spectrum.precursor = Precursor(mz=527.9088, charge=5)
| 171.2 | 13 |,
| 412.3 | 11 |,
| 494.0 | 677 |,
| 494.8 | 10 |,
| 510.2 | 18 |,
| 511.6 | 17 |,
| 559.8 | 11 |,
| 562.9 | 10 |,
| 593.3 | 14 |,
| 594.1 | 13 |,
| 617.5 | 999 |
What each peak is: no ion series assigned
Match: not identified
Neutral mass: 2634.508 Da

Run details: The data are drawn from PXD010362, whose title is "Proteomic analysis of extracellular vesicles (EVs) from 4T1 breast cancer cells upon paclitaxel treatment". The material is from Mus musculus. The sample: strain: 4T1; material: extracellular vesicles; treatment: vehicle (cremophor); time: 72 h; medium: EV-depleted medium with 5% FBS. MS/MS acquired on LTQ Orbitrap Elite. MS2 resolution: low (0.5 m/z tolerance).